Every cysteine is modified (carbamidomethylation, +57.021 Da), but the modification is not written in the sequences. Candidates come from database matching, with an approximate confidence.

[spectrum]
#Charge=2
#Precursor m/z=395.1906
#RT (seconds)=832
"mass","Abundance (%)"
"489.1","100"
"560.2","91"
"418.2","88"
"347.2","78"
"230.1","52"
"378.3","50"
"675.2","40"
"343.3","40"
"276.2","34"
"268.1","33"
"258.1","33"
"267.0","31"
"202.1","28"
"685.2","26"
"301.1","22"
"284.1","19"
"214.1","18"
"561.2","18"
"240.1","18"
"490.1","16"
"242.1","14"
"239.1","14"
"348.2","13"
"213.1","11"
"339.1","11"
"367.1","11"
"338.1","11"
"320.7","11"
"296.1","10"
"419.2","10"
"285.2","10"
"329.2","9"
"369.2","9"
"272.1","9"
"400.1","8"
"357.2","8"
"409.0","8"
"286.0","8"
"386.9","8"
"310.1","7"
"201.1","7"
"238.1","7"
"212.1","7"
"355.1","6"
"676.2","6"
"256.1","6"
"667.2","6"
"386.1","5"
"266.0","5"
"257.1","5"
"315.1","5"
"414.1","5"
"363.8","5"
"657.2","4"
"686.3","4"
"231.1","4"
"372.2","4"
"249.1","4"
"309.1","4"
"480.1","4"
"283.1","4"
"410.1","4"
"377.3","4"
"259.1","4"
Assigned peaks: 276.2 is y2, 347.2 is y3, 418.2 is y4, 489.1 is y5, 560.2 is y6, 675.2 is y7, 230.1 is b2, 301.1 is b3, 372.2 is b4, 400.1 is y4-H2O, 212.1 is b2-H2O, 213.1 is b2-NH3, 283.1 is b3-H2O, 284.1 is b3-NH3, 355.1 is b4-NH3, 202.1 is a2, 329.2 is y3-H2O or y7-H2O++, 419.2 is y4 iso1, 490.1 is y5 iso1, 561.2 is y6 iso1, 676.2 is y7 iso1
Peptide call: NDAAAAEK (99%)
Mods: none
Calculated monoisotopic mass: 788.3664 Da
Error: +0.3 ppm
Explained intensity: 57%
Bonds covered: 6 of 7
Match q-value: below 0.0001
Order not fixed by the main ion series: E7-K8

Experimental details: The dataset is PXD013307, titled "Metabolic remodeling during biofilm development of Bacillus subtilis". Sample organism: Bacillus subtilis subsp. subtilis NCIB 3610 = ATCC 6051 = DSM 10. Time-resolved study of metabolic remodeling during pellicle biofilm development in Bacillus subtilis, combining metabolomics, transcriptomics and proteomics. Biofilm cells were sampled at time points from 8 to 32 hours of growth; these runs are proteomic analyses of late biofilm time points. Sample details: strain: NCIB 3610; material: pellicle biofilm cells; time: 28 h. Enzyme: trypsin. Note that fragmentation was by HCD. Low-resolution MS/MS; allow 0.5 m/z on fragment masses.